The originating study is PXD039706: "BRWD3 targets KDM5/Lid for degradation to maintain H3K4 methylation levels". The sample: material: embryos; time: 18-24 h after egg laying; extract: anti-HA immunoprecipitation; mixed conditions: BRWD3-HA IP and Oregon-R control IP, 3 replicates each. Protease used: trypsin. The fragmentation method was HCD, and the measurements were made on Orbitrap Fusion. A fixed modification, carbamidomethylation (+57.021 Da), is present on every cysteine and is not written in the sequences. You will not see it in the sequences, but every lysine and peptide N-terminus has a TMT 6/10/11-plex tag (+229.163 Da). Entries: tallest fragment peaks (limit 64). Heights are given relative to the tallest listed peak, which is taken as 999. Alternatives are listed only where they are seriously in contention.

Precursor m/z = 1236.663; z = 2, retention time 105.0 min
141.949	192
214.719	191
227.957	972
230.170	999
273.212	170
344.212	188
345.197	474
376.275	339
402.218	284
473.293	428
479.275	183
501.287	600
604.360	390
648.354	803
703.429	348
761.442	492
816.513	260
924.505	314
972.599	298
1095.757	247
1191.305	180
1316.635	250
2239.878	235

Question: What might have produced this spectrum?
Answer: DGVFIYFEDNAGVIVNNK (99%)

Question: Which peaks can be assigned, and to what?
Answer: 230.170: cleaved tag, 648.354: b4+, 501.287: b3+, 761.442: b5+, 345.197: b1+, 473.293: a3+, 604.360: y3+, 703.429: y4+, 376.275: y1+, 924.505: b6+, 972.599: y7+, 402.218: b2+, 816.513: y5+

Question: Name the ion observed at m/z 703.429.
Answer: The ion at m/z 703.429 is y4+, corresponding to the last 4 residues (VNNK), charge 1+.

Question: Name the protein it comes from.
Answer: Large ribosomal subunit protein uL14 (RpL23, P48159), residues 92 to 109 (shared; other genes: 1).